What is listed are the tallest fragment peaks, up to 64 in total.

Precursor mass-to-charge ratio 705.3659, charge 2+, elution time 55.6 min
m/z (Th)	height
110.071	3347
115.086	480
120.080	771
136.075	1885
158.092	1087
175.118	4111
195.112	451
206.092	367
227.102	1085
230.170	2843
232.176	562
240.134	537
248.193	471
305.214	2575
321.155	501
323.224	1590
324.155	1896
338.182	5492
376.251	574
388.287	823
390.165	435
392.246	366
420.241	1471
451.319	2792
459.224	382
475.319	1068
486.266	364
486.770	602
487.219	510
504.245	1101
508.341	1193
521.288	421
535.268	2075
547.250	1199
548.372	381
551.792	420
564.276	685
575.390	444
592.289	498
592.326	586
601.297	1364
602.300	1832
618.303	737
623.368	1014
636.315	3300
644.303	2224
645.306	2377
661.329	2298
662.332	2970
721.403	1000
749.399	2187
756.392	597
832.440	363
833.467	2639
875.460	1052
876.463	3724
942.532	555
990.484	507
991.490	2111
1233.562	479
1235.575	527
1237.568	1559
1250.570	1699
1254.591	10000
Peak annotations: immonium Y (136.075) | y1-NH3 (158.092) | y1 (175.118) | intact tag (305.214) | y2-NH3 (321.155) | internal PPE (324.155) | y2 (338.182) | internal PEY (390.165) | a1 (392.246) | b1 (420.241) | internal PPEY (487.219) | b2 (535.268) | y4-NH3 (547.250) | y4 (564.276) | b3-H2O (618.303) | b3 (636.315) | y5-NH3 (644.303) | y5 (661.329) | a4 (721.403) | b4 (749.399) | y7 (875.460) | y8 (990.484)
Suggested sequence: (tmtpro)-DDTIPPEYR
Posterior probability: 99%
Modified residues: a TMTpro tag on the N-terminus
Source protein: Calpastatin (Cast, P51125)
Species: Mus musculus
Precursor neutral mass: 1408.717 Da

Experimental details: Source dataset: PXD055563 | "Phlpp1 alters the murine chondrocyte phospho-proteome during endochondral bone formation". This sample is of Mus musculus origin. Sample details: material: chondrocytes; extract: total protein (unenriched); fraction: 09. Protease used: trypsin. The measurements were made on Orbitrap Fusion Lumos.